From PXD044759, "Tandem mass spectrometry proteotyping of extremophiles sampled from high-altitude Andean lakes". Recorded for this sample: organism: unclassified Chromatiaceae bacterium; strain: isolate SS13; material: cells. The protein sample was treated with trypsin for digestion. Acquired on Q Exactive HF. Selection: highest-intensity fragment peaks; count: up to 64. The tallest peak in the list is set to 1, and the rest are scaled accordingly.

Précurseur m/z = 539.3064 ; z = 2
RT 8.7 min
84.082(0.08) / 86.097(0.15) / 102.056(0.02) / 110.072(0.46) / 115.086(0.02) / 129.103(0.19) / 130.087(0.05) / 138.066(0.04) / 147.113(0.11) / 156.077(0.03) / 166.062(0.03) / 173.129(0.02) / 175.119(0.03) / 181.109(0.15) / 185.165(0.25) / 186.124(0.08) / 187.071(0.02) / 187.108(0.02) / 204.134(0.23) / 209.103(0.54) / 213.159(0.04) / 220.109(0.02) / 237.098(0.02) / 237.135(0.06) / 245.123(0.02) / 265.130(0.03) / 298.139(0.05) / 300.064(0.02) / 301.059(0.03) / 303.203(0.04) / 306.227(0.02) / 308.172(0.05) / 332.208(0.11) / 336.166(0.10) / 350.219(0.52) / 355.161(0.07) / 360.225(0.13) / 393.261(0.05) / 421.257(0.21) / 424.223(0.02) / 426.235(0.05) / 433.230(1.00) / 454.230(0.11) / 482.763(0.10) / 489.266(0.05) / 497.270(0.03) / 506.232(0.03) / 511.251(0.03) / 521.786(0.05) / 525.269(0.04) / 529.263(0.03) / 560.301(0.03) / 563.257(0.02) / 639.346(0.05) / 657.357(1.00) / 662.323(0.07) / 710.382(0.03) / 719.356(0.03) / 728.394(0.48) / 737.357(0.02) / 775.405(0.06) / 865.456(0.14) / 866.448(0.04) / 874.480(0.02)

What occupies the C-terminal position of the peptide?
K, lysine.

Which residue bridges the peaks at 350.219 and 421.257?
With a residue mass of 71.037, alanine (A) matches the gap of 71.038.

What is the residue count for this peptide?
Length: 11 residues.

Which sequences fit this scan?
LVHAPAEGVGK
ID confidence: 99%

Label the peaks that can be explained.
84.082 imm(K-NH3) | 86.097 imm(L/I) | 102.056 imm(E) | 110.072 imm(H) | 129.103 y1-H2O | 130.087 y1-NH3 | 147.113 y1 | 181.109 int HA-CO | 185.165 a2 | 186.124 y2-H2O | 187.071 int EG | 187.108 y2-NH3 | 204.134 y2 | 209.103 int HA | 213.159 b2 | 237.135 int VH | 298.139 int PAE | 303.203 y3 | 308.172 int VHA | 332.208 b3-H2O | 350.219 b3 | 355.161 int PAEG | 360.225 y4 | 393.261 a4 | 421.257 b4 | 424.223 y9-H2O 2+ | 433.230 y9 2+ | 454.230 int PAEGV | 482.763 y10 2+ | 489.266 y5 | 511.251 int PAEGVG | 560.301 y6 | 639.346 y7-H2O | 657.357 y7 | 710.382 y8-H2O | 728.394 y8 | 775.405 b8 | 865.456 y9 | 874.480 b9

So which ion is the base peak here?
Ion: y7. m/z: 657.357. Corresponds to the last 7 residues (PAEGVGK), charge 1+.

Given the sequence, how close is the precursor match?
The m/z should be 539.3062 in theory, so the error is +0.4 ppm.